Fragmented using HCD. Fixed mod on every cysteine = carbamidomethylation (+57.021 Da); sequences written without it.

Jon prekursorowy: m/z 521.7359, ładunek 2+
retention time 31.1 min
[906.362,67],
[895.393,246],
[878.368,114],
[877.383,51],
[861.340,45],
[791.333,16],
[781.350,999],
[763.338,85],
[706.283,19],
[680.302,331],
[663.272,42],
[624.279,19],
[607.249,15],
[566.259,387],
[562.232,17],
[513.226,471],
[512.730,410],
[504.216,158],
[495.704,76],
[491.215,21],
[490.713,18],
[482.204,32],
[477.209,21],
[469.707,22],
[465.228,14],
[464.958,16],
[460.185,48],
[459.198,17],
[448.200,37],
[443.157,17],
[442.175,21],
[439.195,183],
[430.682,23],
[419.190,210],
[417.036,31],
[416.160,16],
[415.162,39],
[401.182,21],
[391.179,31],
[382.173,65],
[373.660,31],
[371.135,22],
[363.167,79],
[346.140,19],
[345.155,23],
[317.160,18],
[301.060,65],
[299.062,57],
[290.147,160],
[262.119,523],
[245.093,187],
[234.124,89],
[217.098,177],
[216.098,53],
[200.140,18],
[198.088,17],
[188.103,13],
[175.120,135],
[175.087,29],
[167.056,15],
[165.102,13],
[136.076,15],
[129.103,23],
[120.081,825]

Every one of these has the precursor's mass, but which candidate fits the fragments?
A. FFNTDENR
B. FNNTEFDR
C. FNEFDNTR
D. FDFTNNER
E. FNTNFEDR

E

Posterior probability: 99%
Peaks accounted for: 120.081 -> F immonium | 175.120 -> y1 | 188.103 -> internal NT-CO | 198.088 -> internal NT-H2O | 216.098 -> internal NT | 234.124 -> a2 | 245.093 -> b2-NH3 | 262.119 -> b2 | 290.147 -> y2 | 345.155 -> b3-H2O | 346.140 -> b3-NH3 | 363.167 -> b3 | 382.173 -> y6-H2O²⁺ | 391.179 -> y6²⁺ | 401.182 -> y3-H2O | 419.190 -> y3 | 439.195 -> y7-H2O²⁺ | 448.200 -> y7²⁺ | 459.198 -> b4-H2O | 460.185 -> b4-NH3 | 477.209 -> b4 | 512.730 -> precursor-H2O²⁺ | 513.226 -> precursor-NH3²⁺ | 566.259 -> y4 | 607.249 -> b5-NH3 | 624.279 -> b5 | 663.272 -> y5-NH3 | 680.302 -> y5 | 763.338 -> y6-H2O | 781.350 -> y6 | 877.383 -> y7-H2O | 878.368 -> y7-NH3 | 895.393 -> y7